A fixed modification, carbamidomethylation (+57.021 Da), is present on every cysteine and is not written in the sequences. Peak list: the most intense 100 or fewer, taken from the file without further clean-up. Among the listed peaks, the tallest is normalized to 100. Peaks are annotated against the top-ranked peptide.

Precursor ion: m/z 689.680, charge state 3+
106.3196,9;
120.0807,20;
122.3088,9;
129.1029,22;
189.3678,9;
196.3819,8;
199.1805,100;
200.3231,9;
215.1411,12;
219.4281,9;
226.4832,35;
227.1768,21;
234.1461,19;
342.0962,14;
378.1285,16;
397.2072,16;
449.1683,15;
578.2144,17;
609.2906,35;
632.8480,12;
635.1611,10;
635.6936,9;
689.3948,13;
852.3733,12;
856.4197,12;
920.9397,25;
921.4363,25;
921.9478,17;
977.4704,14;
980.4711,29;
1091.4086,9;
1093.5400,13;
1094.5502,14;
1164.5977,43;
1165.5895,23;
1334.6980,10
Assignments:
ion	m/z
Imm-F	120.0807
y1-H2O	129.1029
a2	199.1805
b2	227.1768
y2	234.1461
internal DDF	378.1285
y3	397.2072
internal DDFA	449.1683
y5	609.2906
y7	852.3733
y15 2+	856.4197
y16 2+	920.9397
y16 2+ 13C	921.4363
y17 2+	977.4704
y8	980.4711
y9	1093.5400
y9 13C	1094.5502
y10	1164.5977
y12	1334.6980
Assignment: ILEDDFAVALKNEPDYSK (secure, 99%)
PTMs: none | Monoisotopic mass: 2066.0208 Da | Matched intensity: 67% | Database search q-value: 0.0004 | Taxon: Saccharomyces cerevisiae | Order not fixed by the main ion series: D4-F6, A7-V8, N12-E13, P14-D15, S17-K18

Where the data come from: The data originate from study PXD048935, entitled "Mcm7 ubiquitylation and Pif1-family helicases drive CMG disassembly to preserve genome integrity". Sample from Saccharomyces cerevisiae. Peptides were produced with trypsin as the protease. Spectra were acquired on Orbitrap Exploris 480.